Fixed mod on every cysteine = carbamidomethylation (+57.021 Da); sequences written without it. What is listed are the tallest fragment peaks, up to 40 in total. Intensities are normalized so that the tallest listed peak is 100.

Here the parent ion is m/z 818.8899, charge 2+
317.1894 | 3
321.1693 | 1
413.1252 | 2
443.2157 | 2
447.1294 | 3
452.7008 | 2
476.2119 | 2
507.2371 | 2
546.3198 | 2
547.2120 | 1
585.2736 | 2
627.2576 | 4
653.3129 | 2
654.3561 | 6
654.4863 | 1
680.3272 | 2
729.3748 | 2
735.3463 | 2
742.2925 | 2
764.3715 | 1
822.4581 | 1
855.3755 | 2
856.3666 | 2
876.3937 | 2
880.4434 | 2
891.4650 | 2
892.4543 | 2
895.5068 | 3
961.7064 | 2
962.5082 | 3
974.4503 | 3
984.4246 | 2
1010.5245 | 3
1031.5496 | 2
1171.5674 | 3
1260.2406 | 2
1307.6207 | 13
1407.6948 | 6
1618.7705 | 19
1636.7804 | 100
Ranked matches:
#1 ETVHCDLQPVGPER 0.70
Ions assigned:
627.2576 b5
654.3561 y6
742.2925 b6
855.3755 b7
895.5068 y8
1010.5245 y9
1307.6207 y11
1636.7804 parent

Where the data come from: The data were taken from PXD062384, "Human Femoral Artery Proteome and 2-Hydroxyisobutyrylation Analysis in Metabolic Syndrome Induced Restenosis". The sample originates from Homo sapiens. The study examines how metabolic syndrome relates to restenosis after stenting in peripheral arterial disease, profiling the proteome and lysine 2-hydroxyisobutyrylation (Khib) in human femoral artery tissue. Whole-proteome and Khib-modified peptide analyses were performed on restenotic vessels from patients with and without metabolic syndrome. Proteolysis was carried out with trypsin. The instrument was timsTOF Pro. Fragment peaks have been charge-reduced to 1+ wherever their charge could be determined.